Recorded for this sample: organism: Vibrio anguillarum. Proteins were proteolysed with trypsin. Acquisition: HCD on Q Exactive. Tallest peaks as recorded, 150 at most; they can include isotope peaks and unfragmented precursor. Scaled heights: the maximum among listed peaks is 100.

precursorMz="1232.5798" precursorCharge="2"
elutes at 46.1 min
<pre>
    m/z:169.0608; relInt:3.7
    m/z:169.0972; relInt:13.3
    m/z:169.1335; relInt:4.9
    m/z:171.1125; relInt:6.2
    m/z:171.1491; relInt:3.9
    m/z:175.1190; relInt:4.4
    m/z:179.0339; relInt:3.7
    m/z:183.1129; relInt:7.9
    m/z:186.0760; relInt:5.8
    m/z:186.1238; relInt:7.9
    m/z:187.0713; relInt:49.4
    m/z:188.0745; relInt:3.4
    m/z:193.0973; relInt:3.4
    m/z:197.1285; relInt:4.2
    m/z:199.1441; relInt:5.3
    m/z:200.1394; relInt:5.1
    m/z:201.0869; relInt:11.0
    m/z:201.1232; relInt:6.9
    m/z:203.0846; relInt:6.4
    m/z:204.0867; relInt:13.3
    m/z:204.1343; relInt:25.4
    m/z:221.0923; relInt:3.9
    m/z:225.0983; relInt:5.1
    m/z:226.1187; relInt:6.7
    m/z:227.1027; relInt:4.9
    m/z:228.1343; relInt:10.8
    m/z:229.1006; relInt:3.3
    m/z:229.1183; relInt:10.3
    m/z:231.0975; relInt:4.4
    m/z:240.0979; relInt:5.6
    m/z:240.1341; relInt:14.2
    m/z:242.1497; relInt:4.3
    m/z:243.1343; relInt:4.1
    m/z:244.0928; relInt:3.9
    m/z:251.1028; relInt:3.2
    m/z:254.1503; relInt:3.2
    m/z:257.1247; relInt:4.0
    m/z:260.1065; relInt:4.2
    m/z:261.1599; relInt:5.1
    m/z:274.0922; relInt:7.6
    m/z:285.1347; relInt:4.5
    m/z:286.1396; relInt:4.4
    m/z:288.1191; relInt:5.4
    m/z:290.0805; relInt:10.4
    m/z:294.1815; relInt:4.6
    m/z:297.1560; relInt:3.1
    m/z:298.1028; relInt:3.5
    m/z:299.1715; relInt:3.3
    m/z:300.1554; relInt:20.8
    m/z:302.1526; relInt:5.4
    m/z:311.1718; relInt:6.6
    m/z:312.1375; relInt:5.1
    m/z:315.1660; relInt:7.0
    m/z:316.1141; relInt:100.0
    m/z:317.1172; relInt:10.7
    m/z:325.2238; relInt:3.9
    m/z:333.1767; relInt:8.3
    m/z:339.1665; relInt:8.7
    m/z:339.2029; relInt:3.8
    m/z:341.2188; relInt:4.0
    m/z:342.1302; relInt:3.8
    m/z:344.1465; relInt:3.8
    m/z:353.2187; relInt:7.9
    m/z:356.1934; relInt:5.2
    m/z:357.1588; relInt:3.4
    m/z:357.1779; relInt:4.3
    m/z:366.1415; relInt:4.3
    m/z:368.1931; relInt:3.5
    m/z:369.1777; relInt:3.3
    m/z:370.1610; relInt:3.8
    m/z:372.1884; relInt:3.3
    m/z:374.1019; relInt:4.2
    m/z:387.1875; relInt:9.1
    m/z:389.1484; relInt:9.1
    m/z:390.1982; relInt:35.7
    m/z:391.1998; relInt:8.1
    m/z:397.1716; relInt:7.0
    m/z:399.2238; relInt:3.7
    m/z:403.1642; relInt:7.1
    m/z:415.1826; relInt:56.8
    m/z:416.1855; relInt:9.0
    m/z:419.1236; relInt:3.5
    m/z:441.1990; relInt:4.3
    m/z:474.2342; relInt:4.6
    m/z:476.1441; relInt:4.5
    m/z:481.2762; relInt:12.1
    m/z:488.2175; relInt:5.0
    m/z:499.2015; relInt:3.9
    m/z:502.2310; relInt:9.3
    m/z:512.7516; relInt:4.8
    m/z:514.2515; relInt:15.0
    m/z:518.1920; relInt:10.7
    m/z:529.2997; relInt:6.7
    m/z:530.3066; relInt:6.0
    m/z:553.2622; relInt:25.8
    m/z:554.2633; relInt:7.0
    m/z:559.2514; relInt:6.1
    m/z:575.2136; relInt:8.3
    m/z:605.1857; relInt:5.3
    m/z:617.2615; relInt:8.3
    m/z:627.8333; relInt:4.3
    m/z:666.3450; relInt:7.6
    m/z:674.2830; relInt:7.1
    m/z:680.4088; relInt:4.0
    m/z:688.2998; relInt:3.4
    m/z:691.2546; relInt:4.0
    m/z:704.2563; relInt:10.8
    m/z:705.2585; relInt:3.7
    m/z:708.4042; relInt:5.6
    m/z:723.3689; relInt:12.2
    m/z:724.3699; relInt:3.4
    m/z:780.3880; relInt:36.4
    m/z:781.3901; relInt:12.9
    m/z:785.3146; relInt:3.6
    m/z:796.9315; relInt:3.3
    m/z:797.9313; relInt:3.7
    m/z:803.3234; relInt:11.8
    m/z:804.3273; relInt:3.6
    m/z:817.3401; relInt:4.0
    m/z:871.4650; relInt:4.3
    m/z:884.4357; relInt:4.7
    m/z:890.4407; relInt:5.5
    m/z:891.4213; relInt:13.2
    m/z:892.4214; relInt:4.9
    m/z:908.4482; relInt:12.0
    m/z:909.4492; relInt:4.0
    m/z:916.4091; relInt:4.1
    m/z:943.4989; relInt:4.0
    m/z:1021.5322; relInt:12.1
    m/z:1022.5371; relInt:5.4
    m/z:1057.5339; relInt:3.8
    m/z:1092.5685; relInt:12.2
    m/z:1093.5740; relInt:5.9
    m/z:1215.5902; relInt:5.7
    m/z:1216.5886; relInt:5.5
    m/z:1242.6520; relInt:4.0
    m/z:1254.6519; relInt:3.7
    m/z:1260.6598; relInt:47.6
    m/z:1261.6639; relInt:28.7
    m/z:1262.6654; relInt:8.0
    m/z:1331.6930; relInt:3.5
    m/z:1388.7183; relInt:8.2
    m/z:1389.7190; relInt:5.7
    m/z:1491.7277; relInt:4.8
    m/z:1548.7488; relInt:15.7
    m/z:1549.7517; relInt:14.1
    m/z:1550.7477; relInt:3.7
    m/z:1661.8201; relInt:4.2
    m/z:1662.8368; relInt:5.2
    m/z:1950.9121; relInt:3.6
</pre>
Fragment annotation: 204.1343 y2 +GK, 333.1767 y3 +E, 390.1982 y4 +G, 553.2622 y5 +Y, 666.3450 y6 +L, 723.3689 y7 +G, 780.3880 y8 +G, 908.4482 y9 +Q, 1021.5322 y10 +L, 1092.5685 y11 +A, 1260.6598 y13 +PA, 1331.6930 y14 +A, 1388.7183 y15 +G, 1491.7277 y16 +C, 1548.7488 y17 +G, 1661.8201 y18 +L, 1950.9121 y21 +CGE, 187.0713 b2 +DA, 316.1141 b3 +E, 415.1826 b4 +V, 514.2515 b5 +V, 617.2615 b6 +C, 674.2830 b7 +G, 803.3234 b8 +E, 916.4091 b9 +L, 186.1238 y2-H2O, 315.1660 y3-H2O, 372.1884 y4-H2O, 890.4407 y9-H2O, 891.4213 y9-NH3, 1242.6520 y13-H2O, 169.0608 b2-H2O, 298.1028 b3-H2O, 397.1716 b4-H2O, 785.3146 b8-H2O, 288.1191 a3, 387.1875 a4, 169.0972 internal-AP, 171.1125 internal-LG, 171.1491 internal-VV-CO, 193.0973 internal-YG-CO, 199.1441 internal-VV, 201.0869 internal-AE, 201.1232 internal-EV-CO, 203.0846 internal-VC, 221.0923 internal-YG, 226.1187 internal-GAP, 228.1343 internal-GGL, 229.1183 internal-EV, 240.1341 internal-APA, 242.1497 internal-LQ, 243.1343 internal-EL, 244.0928 internal-GEG, 260.1065 internal-VCG, 290.0805 internal-CGE, 297.1560 internal-GAPA, 299.1715 internal-LQG, 300.1554 internal-AEV, 302.1526 internal-VVC, 311.1718 internal-APAA, 353.2187 internal-PAAL, 356.1934 internal-LQGG, 357.1779 internal-GELG, 389.1484 internal-VCGE, 391.1998 internal-GGLY, 399.2238 internal-AEVV, 403.1642 internal-CGEL, 481.2762 internal-PAALQ, 188.0745 b2 M+1, 317.1172 b3 M+1, 416.1855 b4 M+1, 554.2633 y5 M+1, 724.3699 y7 M+1, 781.3901 y8 M+1, 804.3273 b8 M+1, 892.4214 y9-NH3 M+1, 909.4492 y9 M+1, 1022.5371 y10 M+1, 1093.5740 y11 M+1, 1261.6639 y13 M+1, 1262.6654 y13 M+2, 1389.7190 y15 M+1, 1549.7517 y17 M+1, 1550.7477 y17 M+2, 1662.8368 y18 M+1
Ranked matches:
  DAEVVCGELGCGAPAALQGGLYGEGK	99%
Theoretical neutral mass: 2463.1410 Da
Error: +1.6 ppm
Explained intensity: 75%
Backbone bonds with an ion: 22 of 25
Measured neutral mass: 2463.145 Da
Residues the ladder does not order: D1-A2, P14-A15, G25-K26